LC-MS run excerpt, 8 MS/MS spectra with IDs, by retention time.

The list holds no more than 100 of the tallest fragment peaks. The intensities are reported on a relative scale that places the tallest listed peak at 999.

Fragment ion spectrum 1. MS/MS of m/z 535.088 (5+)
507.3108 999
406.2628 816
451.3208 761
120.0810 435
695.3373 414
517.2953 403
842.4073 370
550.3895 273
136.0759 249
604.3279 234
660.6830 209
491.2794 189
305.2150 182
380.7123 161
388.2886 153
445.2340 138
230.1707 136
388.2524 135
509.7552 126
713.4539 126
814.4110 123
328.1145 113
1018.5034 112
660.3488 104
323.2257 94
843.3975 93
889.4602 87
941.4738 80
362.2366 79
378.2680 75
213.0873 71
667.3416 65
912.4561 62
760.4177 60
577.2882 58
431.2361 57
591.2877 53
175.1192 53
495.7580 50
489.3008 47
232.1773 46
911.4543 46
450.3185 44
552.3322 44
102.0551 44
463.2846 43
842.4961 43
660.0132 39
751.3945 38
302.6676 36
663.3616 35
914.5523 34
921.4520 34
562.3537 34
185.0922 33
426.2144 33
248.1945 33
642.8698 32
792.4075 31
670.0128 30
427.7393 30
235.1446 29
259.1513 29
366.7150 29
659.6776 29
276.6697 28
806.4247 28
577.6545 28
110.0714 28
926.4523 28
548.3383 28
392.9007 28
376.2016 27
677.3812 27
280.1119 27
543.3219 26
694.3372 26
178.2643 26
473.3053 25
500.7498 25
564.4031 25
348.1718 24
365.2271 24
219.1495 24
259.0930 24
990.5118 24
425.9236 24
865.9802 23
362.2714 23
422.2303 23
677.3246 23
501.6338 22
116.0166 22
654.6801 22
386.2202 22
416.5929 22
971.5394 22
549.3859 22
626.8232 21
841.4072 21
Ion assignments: a(2) at 507.31; b(1) at 406.26; y(1) at 451.32; immonium F at 120.08; b(3) at 695.34; b(2)-H2O at 517.30; b(4) at 842.41; y(2) at 550.39; immonium Y at 136.08; whole tag at 305.22; y(3) at 713.45; a(4) at 814.41; internal PDD at 328.11; internal PDDK(tmtpro)EE at 1018.50; internal PDDK(tmtpro)E at 889.46; b(5) at 941.47; a(1) at 378.27; internal PD at 213.09; a(3) at 667.34; internal PDDK(tmtpro) at 760.42; immonium E at 102.06; y(4) at 842.50; internal DDK(tmtpro) at 663.36; internal K(tmtpro)E at 562.35; internal PD-CO at 185.09; internal DDK(tmtpro)E at 792.41; internal DK(tmtpro)EE at 806.42; y(9)+++ at 577.65; internal DK(tmtpro) at 548.34; internal DK(tmtpro)E at 677.38; internal EE at 259.09; y(9)++ at 865.98; b(3)-H2O at 677.32; y(5) at 971.54
Matches:
1) (tmtpro)-TEC(cam)FVPDDK(tmtpro)EEYVK(tmtpro) - 99%
Formula: C101[13C]21H190N20[15N]6O37S; Protein's organism: Mus musculus; Stretches of unproven order: E2-C3, P6-K9

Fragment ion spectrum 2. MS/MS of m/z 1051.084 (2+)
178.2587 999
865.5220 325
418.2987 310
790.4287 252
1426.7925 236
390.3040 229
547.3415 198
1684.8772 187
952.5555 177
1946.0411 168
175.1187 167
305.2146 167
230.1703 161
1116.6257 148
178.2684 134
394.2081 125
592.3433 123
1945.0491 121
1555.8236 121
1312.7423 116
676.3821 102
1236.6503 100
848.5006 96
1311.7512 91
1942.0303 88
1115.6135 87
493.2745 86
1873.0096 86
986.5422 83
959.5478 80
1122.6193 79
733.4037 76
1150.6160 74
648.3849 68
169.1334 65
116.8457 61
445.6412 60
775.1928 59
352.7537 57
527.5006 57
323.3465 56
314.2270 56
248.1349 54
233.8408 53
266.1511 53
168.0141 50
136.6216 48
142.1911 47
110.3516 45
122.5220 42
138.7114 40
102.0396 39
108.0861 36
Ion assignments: y(8) at 865.52; b(1) at 418.30; b(5) at 790.43; a(1) at 390.30; b(2) at 547.34; y(9) at 952.56; y(1) at 175.12; whole tag at 305.21; internal PPAQ at 394.21; internal PPAQVV at 592.34; b(3) at 676.38; b(9) at 1236.65; y(8)-NH3 at 848.50; y(12) at 1311.75; y(10) at 1115.61; internal PPAQV at 493.27; b(7) at 986.54; b(4) at 733.40; a(3) at 648.38; internal PPA at 266.15
Matches:
1) (tmtpro)-LEEGGPVYSPPAQVVVR - 99%
Formula: C89[13C]7H154N22[15N]2O28; Protein's organism: Mus musculus; Stretches of unproven order: P6-V7, P10-V16

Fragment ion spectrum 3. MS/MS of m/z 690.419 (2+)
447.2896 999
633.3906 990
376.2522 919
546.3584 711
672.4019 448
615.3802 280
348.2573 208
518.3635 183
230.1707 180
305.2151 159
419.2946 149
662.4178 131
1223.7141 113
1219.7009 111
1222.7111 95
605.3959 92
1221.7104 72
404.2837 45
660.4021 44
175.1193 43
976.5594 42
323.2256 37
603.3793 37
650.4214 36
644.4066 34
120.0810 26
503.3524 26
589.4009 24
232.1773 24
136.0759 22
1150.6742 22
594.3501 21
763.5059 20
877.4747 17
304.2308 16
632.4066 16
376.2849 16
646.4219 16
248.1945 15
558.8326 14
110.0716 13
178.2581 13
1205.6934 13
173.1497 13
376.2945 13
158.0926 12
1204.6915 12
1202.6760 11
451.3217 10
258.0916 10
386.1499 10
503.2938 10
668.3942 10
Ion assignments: whole tag at 305.22; b(1) at 404.28; y(1) at 175.12; y(8) at 976.56; b(3) at 650.42; immonium F at 120.08; b(2) at 503.35; b(4) at 763.51; b(3)-H2O at 632.41; a(1) at 376.28; y(1)-NH3 at 158.09; y(4) at 503.29
Matches:
1) (tmtpro)-VVFLNTQVR - 90%
Formula: C57[13C]7H107N15[15N]2O16; Protein's organism: Mus musculus; Stretches of unproven order: T6-V8

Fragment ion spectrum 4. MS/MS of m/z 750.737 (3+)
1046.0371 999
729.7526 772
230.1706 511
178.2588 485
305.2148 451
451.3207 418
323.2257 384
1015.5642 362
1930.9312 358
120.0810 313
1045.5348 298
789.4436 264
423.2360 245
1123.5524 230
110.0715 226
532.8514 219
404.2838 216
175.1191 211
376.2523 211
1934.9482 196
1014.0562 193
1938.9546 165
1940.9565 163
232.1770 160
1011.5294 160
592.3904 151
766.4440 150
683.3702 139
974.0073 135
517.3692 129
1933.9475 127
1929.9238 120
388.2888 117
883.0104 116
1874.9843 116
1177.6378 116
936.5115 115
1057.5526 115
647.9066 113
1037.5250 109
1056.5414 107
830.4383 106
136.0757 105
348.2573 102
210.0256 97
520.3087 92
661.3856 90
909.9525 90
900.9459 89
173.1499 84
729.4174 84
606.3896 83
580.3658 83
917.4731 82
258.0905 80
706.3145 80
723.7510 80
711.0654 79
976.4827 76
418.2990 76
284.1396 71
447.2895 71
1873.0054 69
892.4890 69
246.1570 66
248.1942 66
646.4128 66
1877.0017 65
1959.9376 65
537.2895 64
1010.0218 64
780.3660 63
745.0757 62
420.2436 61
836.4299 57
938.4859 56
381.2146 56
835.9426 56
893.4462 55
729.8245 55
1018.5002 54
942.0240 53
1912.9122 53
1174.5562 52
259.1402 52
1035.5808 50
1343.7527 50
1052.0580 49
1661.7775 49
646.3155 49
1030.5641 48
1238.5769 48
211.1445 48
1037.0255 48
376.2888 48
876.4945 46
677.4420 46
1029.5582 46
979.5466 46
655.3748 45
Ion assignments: whole tag at 305.21; y(1) at 451.32; immonium F at 120.08; b(1) at 376.25; y(3) at 766.44; b(4) at 683.37; y(6) at 1177.64; b(7)-NH3 M+1 at 1057.55; b(7)-NH3 at 1056.54; b(5) at 830.44; immonium Y at 136.08; a(1) at 348.26; b(3) at 520.31; y(2) at 580.37; b(6) at 917.47; b(7)++ at 537.29; y(4)-H2O at 876.49; a(4) at 655.37
Matches:
1) (tmtpro)-ASGYFSRPWQWEK(tmtpro) - 99%
Formula: C94[13C]14H154N22[15N]4O26; Protein's organism: Mus musculus; Stretches of unproven order: S2-G3, P8-Q10

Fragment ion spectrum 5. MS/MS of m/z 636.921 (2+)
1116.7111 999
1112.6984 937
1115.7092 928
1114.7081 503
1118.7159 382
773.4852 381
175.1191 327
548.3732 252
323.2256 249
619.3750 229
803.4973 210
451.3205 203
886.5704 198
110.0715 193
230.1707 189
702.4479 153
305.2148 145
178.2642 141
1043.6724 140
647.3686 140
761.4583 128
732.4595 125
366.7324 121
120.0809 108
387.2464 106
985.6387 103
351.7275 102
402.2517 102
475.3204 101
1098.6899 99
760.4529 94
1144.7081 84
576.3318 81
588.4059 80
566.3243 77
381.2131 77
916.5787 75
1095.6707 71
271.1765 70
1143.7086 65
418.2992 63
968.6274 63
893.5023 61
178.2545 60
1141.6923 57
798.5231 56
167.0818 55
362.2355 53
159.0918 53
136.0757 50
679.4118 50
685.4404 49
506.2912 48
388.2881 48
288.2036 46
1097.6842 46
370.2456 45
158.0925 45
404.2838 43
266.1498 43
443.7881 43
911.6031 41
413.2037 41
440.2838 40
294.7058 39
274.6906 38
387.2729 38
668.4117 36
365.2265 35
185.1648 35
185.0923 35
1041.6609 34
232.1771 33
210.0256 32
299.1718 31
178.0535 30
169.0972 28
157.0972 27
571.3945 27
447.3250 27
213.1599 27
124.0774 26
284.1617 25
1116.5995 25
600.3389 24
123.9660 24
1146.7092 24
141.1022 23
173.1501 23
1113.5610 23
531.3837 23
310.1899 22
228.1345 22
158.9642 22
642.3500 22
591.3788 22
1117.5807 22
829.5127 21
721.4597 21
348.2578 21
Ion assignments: b(5) at 773.49; y(1) at 175.12; b(6) at 886.57; b(4) at 702.45; whole tag at 305.21; b(7) at 985.64; b(2) at 475.32; b(3) at 588.41; y(2)-NH3 at 271.18; y(7) at 798.52; b(1) at 362.24; y(6) at 685.44; y(2) at 288.20; y(3)-NH3 at 370.25; y(1)-NH3 at 158.09; y(8) at 911.60; y(3) at 387.27; y(6)-NH3 at 668.41; y(5) at 571.39; a(2) at 447.33
Matches:
1) (tmtpro)-GLLNAIVIR - 99%
Formula: C52[13C]7H106N14[15N]2O14; Protein's organism: Mus musculus; Stretches of unproven order: none

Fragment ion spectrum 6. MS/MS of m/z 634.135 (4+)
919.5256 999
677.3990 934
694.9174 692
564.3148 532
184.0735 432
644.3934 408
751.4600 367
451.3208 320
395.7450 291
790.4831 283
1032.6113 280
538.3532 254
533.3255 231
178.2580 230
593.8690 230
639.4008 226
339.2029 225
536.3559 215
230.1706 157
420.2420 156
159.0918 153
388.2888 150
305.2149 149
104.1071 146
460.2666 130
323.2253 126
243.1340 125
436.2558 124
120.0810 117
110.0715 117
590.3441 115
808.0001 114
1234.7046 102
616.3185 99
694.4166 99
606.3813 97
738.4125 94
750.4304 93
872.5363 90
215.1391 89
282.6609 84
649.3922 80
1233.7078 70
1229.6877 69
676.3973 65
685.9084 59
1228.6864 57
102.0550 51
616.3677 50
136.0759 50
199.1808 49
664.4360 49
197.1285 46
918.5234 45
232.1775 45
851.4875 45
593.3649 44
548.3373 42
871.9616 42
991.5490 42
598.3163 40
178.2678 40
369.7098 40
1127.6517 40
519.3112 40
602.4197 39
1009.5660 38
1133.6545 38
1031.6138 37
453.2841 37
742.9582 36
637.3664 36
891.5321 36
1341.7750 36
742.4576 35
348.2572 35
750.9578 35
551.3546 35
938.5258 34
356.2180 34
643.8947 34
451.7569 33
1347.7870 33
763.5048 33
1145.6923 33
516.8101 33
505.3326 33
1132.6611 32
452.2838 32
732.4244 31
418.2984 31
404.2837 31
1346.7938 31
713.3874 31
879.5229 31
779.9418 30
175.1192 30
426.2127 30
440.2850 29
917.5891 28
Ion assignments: b(5) at 919.53; b(3) at 677.40; y(7)++ at 694.92; b(2) at 564.31; y(6)++ at 644.39; y(8)++ at 751.46; y(1) at 451.32; b(4) at 790.48; b(6) at 1032.61; y(2) at 538.35; y(5)++ at 593.87; y(3) at 639.40; y(4)++ at 536.36; whole tag at 305.21; internal LE at 243.13; b(1) at 436.26; y(9)++ at 808.00; internal TTDK(tmtpro) at 750.43; internal IT at 215.14; y(7)-H2O++ at 685.91; immonium E at 102.06; internal IT-H2O at 197.13; internal DK(tmtpro) at 548.34; y(8)-H2O++ M+1 at 742.96; a(5) at 891.53; y(8)-H2O++ at 742.46; internal LLE at 356.22; b(9) at 1347.79; b(7) at 1145.69
Matches:
1) (tmtpro)-MQLLEIITTDK(tmtpro)TSK(tmtpro) - 99%
Formula: C94[13C]21H200N20[15N]6O33S; Protein's organism: Mus musculus; Stretches of unproven order: none

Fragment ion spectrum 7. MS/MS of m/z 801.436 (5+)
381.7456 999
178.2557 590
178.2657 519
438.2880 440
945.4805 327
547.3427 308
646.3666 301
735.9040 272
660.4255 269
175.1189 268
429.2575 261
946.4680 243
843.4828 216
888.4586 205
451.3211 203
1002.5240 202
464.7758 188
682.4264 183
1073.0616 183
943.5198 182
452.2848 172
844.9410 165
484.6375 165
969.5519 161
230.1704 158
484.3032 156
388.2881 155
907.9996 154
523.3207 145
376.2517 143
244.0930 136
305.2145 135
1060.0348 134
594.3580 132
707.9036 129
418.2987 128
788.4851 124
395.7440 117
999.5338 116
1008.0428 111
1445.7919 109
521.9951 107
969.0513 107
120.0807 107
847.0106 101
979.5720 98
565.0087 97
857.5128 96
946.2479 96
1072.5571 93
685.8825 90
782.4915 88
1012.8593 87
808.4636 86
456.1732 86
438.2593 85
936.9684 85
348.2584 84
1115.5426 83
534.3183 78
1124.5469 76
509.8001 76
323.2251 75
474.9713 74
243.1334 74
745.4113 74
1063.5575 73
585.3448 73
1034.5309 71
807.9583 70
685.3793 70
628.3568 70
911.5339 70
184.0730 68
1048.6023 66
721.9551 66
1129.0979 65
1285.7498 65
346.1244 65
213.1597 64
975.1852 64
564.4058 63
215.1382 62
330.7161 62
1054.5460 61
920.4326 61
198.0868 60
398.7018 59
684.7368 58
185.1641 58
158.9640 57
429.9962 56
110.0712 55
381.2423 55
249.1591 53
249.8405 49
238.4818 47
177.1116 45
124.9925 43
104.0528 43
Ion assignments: y(18)++ at 945.48; y(14)++ at 735.90; y(1) at 175.12; y(17)++ at 888.46; y(6) at 682.43; y(16)++ at 844.94; b(2) at 523.32; b(1) at 376.25; whole tag at 305.21; b(3) at 594.36; immonium F at 120.08; y(9)-NH3 at 979.57; y(13)++ M+1 at 685.88; y(25)+++ at 1012.86; y(18)-NH3++ at 936.97; a(1) at 348.26; y(21)-NH3++ at 1115.54; y(10)++ at 534.32; y(13)++ at 685.38; y(12)++ at 628.36; immonium M at 104.05
Matches:
1) (tmtpro)-AFAM(ox)IIDK(tmtpro)LEEDINSSMTNSTAASRPPVTLR - 90%
Formula: C160[13C]14H290N42[15N]4O56S2; Protein's organism: Mus musculus; Stretches of unproven order: M4-I6, D7-I13, S16-M17, S20-T21, A22-R25, P26-L30

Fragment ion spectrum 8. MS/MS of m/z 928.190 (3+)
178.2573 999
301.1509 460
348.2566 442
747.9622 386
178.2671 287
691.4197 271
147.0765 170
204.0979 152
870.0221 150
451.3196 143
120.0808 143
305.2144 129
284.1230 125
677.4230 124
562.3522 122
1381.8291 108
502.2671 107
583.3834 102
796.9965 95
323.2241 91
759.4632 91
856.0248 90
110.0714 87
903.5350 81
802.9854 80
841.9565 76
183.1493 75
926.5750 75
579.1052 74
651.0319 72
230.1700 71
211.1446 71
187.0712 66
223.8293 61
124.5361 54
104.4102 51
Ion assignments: y(3) at 301.15; b(8)++ at 747.96; b(7)++ at 691.42; y(1) at 147.08; y(2) at 204.10; b(10)++ at 870.02; immonium F at 120.08; whole tag at 305.21; y(3)-NH3 at 284.12; b(7) at 1381.83; internal PLYQ at 502.27; b(5)++ at 583.38; y(2)-NH3 at 187.07
Matches:
1) (tmtpro)-LK(tmtpro)APFSELPFLPLYQEPGQ - 90%
Formula: C121[13C]14H206N24[15N]4O34; Protein's organism: Mus musculus; Stretches of unproven order: L1-F5, S6-E7, P9-F10, L11-E16

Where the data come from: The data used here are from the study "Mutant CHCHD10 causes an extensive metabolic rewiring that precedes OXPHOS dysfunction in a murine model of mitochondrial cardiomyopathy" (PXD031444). Sample species: Mus musculus. Recorded for this sample: material: heart. For digestion, trypsin was used. Instrument used: Orbitrap Fusion Lumos. Fragmentation used: HCD.